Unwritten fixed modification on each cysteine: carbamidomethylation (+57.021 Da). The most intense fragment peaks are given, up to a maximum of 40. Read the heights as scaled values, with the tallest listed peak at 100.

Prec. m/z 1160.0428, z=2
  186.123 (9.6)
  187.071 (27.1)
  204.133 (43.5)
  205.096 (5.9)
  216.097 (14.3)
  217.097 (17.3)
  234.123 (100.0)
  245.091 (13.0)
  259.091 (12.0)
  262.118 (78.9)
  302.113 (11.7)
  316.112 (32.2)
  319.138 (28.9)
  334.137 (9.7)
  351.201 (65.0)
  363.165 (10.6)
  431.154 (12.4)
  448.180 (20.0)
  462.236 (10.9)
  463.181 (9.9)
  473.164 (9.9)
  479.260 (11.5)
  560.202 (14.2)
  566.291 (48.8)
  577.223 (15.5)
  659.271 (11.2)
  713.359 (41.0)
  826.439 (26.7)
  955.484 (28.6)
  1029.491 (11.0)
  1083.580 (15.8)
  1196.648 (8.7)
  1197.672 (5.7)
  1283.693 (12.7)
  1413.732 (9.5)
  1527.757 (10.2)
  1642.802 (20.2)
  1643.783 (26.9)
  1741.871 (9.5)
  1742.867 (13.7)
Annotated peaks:
m/z 204.13: y2
m/z 351.20: y3
m/z 479.26: y4
m/z 566.29: y5
m/z 713.36: y6
m/z 826.44: y7
m/z 955.48: y8
m/z 1083.58: y9
m/z 1283.69: y11
m/z 1527.76: y13
m/z 1642.80: y14
m/z 1741.87: y15
m/z 262.12: b2
m/z 319.14: b3
m/z 448.18: b4
m/z 577.22: b5
m/z 186.12: y2-H2O
m/z 462.24: y4-NH3
m/z 245.09: b2-NH3
m/z 302.11: b3-NH3
m/z 431.15: b4-NH3
m/z 560.20: b5-NH3
m/z 659.27: b6-NH3
m/z 234.12: a2
m/z 187.07: internal-GE
m/z 205.10: internal-FG
m/z 216.10: internal-SQ
m/z 259.09: internal-EE
m/z 316.11: internal-GEE
m/z 334.14: internal-FGE
m/z 363.17: internal-FSQ
m/z 463.18: internal-FGEE
m/z 1742.87: y15 M+1
Proposed peptide: NFGEEVDDESLKELFSQFGK with an M+1 precursor
Confidence in the match: 90%
Mods: none | Elemental formula: C103H152N24O37 | Calculated monoisotopic mass: 2317.0750 Da | Share of listed intensity explained: 90% | Backbone bonds with an ion: 15 of 19 | Measured neutral mass: 2318.071 Da (M+1 peak)

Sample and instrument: Material from Homo sapiens was analysed. Experimental condition: strain: HEK293; material: NOX4 co-immunoprecipitate from cell lysate; treatment: bait: anti-NOX4 antibody; mixed: NOX4 overexpressing versus control HEK293 cells; fraction: gel slice 06. Proteins were subjected to digestion with trypsin. Fragmentation: HCD.